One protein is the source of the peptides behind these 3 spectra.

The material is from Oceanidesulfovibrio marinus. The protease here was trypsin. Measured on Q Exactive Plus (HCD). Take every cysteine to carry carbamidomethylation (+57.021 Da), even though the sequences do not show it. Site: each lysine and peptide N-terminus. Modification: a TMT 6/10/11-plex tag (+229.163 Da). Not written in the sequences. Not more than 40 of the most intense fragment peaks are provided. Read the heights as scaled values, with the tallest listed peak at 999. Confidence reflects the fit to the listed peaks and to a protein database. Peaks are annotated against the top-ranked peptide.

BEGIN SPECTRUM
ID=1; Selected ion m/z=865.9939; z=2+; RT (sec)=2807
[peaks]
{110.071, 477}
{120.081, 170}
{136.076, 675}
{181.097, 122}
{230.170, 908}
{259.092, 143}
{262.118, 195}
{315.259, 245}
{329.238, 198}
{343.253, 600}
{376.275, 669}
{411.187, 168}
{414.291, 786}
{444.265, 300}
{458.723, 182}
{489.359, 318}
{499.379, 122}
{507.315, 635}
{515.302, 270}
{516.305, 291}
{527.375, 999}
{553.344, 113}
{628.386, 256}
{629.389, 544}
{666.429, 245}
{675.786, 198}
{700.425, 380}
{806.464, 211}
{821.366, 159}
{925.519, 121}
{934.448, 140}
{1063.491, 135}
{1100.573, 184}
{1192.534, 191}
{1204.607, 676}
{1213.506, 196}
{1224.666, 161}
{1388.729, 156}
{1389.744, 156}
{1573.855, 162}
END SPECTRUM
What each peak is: b3 = 527.375, whole tag = 230.170, b2 = 414.291, y9 = 1204.607, y1 = 376.275, y2 = 507.315, b1 = 343.253, a1 = 315.259, y5 = 806.464, b10 = 1224.666, y11 iso1 = 1389.744, y11 = 1388.729, a3 = 499.379, b7 = 925.519
Candidates: {"IALPEGDALDMK": "99%"}

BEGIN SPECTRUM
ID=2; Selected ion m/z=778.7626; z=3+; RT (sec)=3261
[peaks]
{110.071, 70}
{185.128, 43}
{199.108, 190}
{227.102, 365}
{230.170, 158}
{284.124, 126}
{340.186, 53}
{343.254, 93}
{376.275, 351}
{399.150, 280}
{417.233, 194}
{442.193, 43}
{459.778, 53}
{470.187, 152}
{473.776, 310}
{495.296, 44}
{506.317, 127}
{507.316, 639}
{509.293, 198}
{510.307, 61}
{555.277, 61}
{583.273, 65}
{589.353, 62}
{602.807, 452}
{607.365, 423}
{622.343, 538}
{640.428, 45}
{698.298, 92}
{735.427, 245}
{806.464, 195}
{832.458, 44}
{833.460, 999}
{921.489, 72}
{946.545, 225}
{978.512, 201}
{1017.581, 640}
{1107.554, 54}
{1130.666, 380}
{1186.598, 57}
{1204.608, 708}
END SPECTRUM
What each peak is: b5 = 833.460, y9 = 1204.608, b7 = 1017.581, y2 = 507.316, y3 = 622.343, y9 2+ = 602.807, b3 = 607.365, b8 = 1130.666, internal-PE = 227.102, y1 = 376.275, internal-PEGD = 399.150, y4 = 735.427, b6 = 946.545, y7 = 978.512, y5 = 806.464, internal-TP = 199.108, whole tag = 230.170, internal-PEGDA = 470.187, b2 = 506.317, internal-PEG = 284.124, b1 = 343.254, y6 = 921.489, internal-PEGDAL = 583.273, b3-H2O = 589.353, y9-H2O = 1186.598, y8 = 1107.554, internal-PEI = 340.186, internal-IA = 185.128
Candidates: {"IYTPEIALPEGDALDMK": "99%"}

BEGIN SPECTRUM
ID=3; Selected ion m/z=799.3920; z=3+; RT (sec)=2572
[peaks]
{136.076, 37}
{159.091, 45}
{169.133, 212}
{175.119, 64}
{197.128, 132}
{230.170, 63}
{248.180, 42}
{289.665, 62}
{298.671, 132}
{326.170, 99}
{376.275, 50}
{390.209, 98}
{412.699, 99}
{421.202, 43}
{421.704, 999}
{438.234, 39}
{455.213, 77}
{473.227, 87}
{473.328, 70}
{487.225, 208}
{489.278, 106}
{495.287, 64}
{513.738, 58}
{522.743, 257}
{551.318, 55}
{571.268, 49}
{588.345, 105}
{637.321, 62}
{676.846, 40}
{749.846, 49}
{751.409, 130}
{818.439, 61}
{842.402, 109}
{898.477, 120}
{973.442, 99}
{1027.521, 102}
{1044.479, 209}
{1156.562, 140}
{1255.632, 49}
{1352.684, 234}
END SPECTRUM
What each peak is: b6 2+ = 421.704, b8 2+ = 522.743, y11 = 1352.684, internal-PV-CO = 169.133, b8 = 1044.479, b7 2+ = 487.225, y9 = 1156.562, internal-PV = 197.128, b4 2+ = 298.671, y6 = 751.409, y7 = 898.477, b6 = 842.402, y4 = 489.278, y5 = 588.345, y8 = 1027.521, b7 = 973.442, internal-PVE = 326.170, b6-H2O 2+ = 412.699, y3 = 390.209, internal-PVEE = 455.213, b3 = 495.287, y1 = 175.119, whole tag = 230.170, b4-H2O 2+ = 289.665, b8-H2O 2+ = 513.738, b9 2+ = 571.268, y10 = 1255.632, b12 2+ = 749.846, y11 2+ = 676.846, imm Y = 136.076
Candidates: {"AGHTMDMAPVEEFYVVSQR": "99%"}

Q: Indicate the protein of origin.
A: DUF4198 domain-containing protein (DQK91_18590, A0A6P1ZCS2).

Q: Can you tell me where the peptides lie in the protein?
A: IYTPEIALPEGDALDMK (25-41), IALPEGDALDMK (30-41), AGHTMDMAPVEEFYVVSQR (50-68).

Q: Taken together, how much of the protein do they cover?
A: Covered: 36 of 273 residues = 13%.